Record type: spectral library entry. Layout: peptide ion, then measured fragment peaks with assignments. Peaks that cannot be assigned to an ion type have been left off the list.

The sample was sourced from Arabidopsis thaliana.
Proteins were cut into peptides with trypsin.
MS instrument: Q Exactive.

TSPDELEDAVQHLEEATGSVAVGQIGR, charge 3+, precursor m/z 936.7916
455.213,9.6 (PDEL internal)
473.282,3.5 (y4)
530.302,28.1 (y5)
629.384,22.4 (y6)
643.294,4.4 (b6)
700.415,49.9 (y7)
799.478,10.2 (y8)
812.429,5.6 (y16++)
874.101,56.1 (y25+++)
886.516,13.7 (y9)
943.536,42.3 (y10)
961.499,5.7 (y19++)
996.462,23.6 (b19-H2O++)
1019.019,16.2 (y20++)
1044.577,37.6 (y11)
1115.618,9.4 (y12)
1140.083,39.3 (y22++)
1204.618,10.4 (y23++)
1244.669,29.6 (y13)
1262.118,36.0 (y24++)
1310.653,100.0 (y25++)
1373.717,12.1 (y14)
Confidence in the match: 0.90